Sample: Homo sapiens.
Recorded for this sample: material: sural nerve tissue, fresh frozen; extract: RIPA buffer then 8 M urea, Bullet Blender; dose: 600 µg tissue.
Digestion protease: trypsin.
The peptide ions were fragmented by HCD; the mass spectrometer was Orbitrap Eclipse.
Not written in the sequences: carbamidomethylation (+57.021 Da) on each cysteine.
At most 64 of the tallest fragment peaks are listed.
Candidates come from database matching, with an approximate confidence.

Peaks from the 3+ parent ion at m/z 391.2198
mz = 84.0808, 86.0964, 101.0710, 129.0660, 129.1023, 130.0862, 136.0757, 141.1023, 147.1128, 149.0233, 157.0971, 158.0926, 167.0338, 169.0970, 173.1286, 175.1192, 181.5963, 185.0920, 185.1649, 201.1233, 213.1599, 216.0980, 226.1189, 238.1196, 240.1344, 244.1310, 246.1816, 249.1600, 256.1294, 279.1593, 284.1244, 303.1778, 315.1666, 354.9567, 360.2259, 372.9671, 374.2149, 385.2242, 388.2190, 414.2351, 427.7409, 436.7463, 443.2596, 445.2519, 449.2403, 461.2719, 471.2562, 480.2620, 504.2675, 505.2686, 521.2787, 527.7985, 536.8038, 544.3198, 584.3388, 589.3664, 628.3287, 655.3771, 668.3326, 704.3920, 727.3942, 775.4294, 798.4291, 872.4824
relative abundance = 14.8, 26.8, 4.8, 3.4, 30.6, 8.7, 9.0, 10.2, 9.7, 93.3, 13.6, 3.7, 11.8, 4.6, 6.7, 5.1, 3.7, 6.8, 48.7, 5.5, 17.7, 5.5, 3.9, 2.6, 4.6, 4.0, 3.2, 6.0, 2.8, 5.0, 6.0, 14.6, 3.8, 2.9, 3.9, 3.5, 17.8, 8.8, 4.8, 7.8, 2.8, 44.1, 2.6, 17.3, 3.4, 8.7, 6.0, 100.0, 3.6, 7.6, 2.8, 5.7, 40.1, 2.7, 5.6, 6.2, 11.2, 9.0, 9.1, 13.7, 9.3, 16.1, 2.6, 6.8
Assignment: AKVEAEVAAGAR
Estimated probability: 90%
Modified residues: none
Monoisotopic mass: 1170.6357 Da
Bonds covered: 5 of 11
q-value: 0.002
From protein: Periaxin (PRX, Q9BXM0)
Protein positions: 217-228
Organism: Homo sapiens
Order taken from the database: A1-E6, G10-A11
Annotation:
84.0808 → K-17 immonium
141.1023 → b(3)-18^2
158.0926 → y(1)-17
175.1192 → y(1)
303.1778 → y(3)
374.2149 → y(4)
445.2519 → y(5)
544.3198 → y(6)
628.3287 → b(6)
727.3942 → b(7)
798.4291 → b(8)
Another precursor seems to contribute: VLSPADKTNVK, charge 3, m/z 391.23; its peaks: y(1) 147.1128, b(2) 213.1599, y(2) 246.1816, y(3) 360.2259, y(4) 461.2719, y(5) 589.3664, y(6) 704.3920, y(7) 775.4294, y(8) 872.4824